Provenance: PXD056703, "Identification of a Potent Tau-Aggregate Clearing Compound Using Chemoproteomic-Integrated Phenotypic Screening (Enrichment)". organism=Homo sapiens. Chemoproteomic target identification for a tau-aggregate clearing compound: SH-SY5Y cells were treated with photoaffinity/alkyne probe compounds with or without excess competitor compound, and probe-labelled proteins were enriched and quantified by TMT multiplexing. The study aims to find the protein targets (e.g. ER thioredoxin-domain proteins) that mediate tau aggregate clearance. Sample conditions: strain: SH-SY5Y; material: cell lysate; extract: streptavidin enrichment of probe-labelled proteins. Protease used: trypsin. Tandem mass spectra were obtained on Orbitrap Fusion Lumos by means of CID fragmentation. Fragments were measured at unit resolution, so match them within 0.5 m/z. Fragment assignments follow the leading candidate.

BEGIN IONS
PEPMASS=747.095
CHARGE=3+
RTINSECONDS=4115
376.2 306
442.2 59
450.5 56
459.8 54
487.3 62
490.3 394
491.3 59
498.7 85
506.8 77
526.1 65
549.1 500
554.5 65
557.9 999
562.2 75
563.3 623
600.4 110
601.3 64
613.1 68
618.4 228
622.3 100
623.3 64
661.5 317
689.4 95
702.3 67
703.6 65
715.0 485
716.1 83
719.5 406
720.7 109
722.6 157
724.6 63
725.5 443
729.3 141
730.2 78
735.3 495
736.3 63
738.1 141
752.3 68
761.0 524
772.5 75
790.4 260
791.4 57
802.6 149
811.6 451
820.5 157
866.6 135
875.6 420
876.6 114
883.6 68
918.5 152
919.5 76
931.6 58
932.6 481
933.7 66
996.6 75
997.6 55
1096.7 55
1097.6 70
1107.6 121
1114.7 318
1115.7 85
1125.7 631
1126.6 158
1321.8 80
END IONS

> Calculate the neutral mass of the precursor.
2238.263 Da, i.e. (m/z − 1.00728) × 3.

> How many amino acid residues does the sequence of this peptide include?
Residues: 16.

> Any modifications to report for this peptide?
Yes. Reportable: a TMT 6/10/11-plex tag on K2 and a TMT 6/10/11-plex tag on K16.

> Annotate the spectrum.
y1 at 376.2 | b6++ at 442.2 | y6++ at 459.8 | b2 at 487.3 | y2 at 490.3 | y2 isotope at 491.3 | b7++ at 498.7 | b8-H2O++ at 554.5 | y8++ at 557.9 | b8++ at 563.3 | b3 at 600.4 | y3 at 618.4 | y9++ at 622.3 | b10++ at 661.5 | y4 at 719.5 | b11++ at 725.5 | b12++ at 761.0 | y5 at 790.4 | y5 isotope at 791.4 | b13-H2O++ at 802.6 | b13++ at 811.6 | y13++ at 820.5 | b14-H2O++ at 866.6 | b14++ at 875.6 | b6 at 883.6 | y6 at 918.5 | y6 isotope at 919.5 | b15++ at 932.6 | b7 at 996.6 | b7 isotope at 997.6 | y8-H2O at 1096.7 | b8-H2O at 1107.6 | y8 at 1114.7 | y8 isotope at 1115.7 | b8 at 1125.7 | b8 isotope at 1126.6 | b10 at 1321.8

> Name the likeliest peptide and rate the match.
EK[TMT6plex]LPGELEPVQATQNK[TMT6plex]
Chance of being right: 99%